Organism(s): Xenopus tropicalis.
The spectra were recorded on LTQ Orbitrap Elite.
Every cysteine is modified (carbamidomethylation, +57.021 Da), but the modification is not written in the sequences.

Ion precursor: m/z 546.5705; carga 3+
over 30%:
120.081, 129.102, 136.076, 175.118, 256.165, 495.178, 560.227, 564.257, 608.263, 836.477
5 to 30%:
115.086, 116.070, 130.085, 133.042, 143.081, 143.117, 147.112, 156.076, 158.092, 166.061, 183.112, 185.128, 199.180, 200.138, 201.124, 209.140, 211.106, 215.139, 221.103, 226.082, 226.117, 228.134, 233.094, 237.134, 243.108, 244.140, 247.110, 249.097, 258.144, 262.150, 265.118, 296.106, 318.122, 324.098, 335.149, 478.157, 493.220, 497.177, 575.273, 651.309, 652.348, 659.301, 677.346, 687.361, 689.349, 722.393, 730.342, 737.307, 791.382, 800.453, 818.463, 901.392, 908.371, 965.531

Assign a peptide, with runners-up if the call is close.
CYVHVAGNELCCR - confident

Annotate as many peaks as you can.
133.042 (a1); 136.076 (immonium Y); 158.092 (y1-NH3); 175.118 (y1); 209.140 (internal VH-CO); 228.134 (internal VAG); 237.134 (internal VH); 243.108 (internal AGN); 296.106 (a2); 318.122 (y2-NH3); 324.098 (b2); 335.149 (y2); 478.157 (y3-NH3); 493.220 (y12 3+); 495.178 (y3); 560.227 (b4); 608.263 (y4); 659.301 (b5); 730.342 (b6); 737.307 (y5); 901.392 (b8); 908.371 (y7)